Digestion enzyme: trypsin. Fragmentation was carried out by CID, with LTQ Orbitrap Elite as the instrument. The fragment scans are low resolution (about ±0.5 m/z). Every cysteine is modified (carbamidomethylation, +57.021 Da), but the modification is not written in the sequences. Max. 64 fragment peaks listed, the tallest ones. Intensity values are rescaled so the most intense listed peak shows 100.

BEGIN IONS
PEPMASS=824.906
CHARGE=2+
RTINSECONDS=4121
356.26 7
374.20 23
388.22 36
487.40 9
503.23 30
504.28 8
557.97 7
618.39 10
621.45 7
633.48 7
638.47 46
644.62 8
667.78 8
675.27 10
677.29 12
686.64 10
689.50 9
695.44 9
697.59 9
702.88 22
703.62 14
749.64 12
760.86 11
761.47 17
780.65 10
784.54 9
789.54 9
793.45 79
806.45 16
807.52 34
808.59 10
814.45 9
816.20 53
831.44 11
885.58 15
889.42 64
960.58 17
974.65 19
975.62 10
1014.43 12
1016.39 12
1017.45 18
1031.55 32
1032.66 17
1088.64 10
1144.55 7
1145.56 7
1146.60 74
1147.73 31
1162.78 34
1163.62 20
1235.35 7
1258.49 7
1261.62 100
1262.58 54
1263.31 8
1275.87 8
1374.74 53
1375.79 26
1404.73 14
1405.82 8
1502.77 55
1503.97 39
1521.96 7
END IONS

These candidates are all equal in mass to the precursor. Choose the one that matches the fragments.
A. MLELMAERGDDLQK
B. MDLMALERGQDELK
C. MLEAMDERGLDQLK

A fits best.

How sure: firm
Marked peaks:
b3-H2O	356.26
b3	374.20
y3	388.22
b4	487.40
y4	503.23
y4 M+1	504.28
y5 or b5	618.39
y11(2+)	638.47
y6	675.27
b6	689.50
y12(2+)	702.88
y7-NH3	814.45
precursor-H2O(2+)	816.20
y7	831.44
y8	960.58
b8	974.65
b8 M+1	975.62
y9	1031.55
y9 M+1	1032.66
y10-H2O	1144.55
b10	1146.60
b10 M+1	1147.73
y10	1162.78
y10 M+1	1163.62
b11	1261.62
b11 M+1	1262.58
b12	1374.74
b12 M+1	1375.79
y12	1404.73
y12 M+1	1405.82
b13	1502.77
b13 M+1	1503.97